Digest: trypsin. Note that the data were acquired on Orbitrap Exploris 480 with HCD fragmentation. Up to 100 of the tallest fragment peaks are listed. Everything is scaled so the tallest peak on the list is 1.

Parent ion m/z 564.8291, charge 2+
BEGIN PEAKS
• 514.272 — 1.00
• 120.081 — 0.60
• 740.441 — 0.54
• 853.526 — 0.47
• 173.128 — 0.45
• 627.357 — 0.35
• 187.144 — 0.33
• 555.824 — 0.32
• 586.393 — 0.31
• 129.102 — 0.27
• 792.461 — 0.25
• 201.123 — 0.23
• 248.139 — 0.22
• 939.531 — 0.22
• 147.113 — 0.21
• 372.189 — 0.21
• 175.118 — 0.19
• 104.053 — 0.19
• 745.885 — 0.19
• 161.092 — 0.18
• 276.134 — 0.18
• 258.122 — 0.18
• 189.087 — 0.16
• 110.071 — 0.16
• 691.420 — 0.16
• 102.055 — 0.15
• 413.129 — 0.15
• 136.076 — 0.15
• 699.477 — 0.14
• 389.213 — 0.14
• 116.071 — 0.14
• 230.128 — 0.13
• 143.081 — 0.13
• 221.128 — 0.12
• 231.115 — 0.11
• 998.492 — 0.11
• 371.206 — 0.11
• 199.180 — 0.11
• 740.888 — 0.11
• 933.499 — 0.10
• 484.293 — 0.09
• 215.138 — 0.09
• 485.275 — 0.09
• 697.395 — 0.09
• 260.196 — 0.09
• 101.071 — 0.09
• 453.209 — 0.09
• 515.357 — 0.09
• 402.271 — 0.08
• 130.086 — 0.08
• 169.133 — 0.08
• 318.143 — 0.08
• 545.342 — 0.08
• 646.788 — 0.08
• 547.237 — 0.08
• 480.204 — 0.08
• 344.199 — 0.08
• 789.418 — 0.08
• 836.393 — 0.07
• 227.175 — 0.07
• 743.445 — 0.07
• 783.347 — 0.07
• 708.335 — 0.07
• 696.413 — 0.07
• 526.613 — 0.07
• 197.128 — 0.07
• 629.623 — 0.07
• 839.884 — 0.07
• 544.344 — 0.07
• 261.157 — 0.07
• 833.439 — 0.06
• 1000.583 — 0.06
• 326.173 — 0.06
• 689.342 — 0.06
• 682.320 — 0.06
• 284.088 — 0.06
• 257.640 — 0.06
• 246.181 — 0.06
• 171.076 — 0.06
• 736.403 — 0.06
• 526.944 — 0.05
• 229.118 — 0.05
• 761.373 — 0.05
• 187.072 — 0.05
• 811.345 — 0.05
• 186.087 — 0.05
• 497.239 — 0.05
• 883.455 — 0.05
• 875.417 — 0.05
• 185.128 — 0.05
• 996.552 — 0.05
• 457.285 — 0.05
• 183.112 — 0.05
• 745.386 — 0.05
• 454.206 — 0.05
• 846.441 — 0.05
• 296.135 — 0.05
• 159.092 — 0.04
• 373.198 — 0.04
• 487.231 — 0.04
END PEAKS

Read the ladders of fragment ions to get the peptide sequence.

Precursor m/z 564.8291, charge 2+, neutral mass 1127.644 Da.

y series | from C-terminus | start H2O + H+ (19.018):
y1 175.118: +156.100 = R
y(n) 514.272: +339.154 = an unresolved gap
y(n) 627.357: +113.085 = L/I
y(n) 740.441: +113.084 = L/I
y(n) 853.526: +113.085 = L/I
y(n) 1000.583: +147.057 = F
How far from the last y ion to MH+? 128.07 = Q

b series, N-terminal end first, starting from the mass of a proton (1.007):
b2 276.134: +275.127 = a gap that fits F + Q, or K + M(+15.99) (order open)
b3 389.213: +113.079 = L/I

Partial sequence: QFLLL(339.154 Da)R. Mass does not tell L from I, so L stands for either.

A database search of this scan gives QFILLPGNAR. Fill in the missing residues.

Gap 339.154 -> PGNA (339.154)
The peptide's calculated mass is 1127.645 Da.

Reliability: 0.99
Labelled peaks: 101.07 (a1), 120.08 (F immonium), 175.12 (y1), 248.14 (a2), 257.64 (y5²⁺), 258.12 (b2-H2O), 276.13 (b2), 371.21 (b3-H2O), 372.19 (b3-NH3), 389.21 (b3), 484.29 (b4-H2O), 485.28 (b4-NH3), 514.27 (y5), 555.82 (parent-H2O²⁺), 627.36 (y6), 740.44 (y7), 853.53 (y8), 1000.58 (y9)